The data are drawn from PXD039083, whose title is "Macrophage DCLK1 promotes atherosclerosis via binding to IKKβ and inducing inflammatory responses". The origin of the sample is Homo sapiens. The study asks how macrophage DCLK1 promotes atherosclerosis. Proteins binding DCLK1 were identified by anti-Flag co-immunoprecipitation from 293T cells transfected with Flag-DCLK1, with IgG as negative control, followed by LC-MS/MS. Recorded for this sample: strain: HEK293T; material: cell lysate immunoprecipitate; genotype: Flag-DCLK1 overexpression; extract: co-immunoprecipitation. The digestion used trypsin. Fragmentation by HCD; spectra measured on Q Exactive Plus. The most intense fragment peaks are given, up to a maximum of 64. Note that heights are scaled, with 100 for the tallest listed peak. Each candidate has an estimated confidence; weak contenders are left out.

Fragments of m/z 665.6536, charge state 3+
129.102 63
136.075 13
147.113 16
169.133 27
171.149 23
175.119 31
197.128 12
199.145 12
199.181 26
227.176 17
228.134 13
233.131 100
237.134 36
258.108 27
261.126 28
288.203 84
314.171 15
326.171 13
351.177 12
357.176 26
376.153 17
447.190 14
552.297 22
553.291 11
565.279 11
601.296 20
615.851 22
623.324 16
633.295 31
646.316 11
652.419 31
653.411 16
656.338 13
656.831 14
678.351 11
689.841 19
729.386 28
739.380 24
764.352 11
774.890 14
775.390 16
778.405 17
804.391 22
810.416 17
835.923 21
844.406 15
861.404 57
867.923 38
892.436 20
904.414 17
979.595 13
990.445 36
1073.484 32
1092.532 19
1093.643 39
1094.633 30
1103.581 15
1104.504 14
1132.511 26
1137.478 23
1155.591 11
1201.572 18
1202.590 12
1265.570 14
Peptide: M(ox)LDAAVIKM(ox)EGGTENDLR
Conf.: 0.99
Alternatives: none close
Modifications: oxidation on M1 and oxidation on M9
Molecular formula: C81H139N23O31S2
Mass error: -3.0 ppm
Share of listed intensity explained: 52%
Bonds covered: 13 of 17
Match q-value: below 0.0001
Organism: Homo sapiens
Measured neutral mass: 1993.939 Da
Order not fixed by the main ion series: M1-L2, G12-T13, E14-D16
Fragment annotation: a2 = 233.131, y2 = 288.203, y8 = 861.404, y16(2+) = 867.923, y9 = 990.445, y10-CH4SO = 1073.484, y1 = 175.119, y11(2+) = 633.295, b2 = 261.126, int DAA = 258.108, int DAAV = 357.176, y13(2+) = 739.380, y10 = 1137.478, y7 = 804.391, y16-CH4SO(2+) = 835.923, y11-CH4SO(2+) = 601.296, y12(2+) = 689.841, y11-CH4SO = 1201.572, y15(2+) = 810.416, b3 = 376.153, y15-CH4SO(2+) = 778.405, y14(2+) 13C = 775.390, y14(2+) = 774.890, y11 = 1265.570, b4 = 447.190, b2-CH4SO = 197.128, y5 = 646.316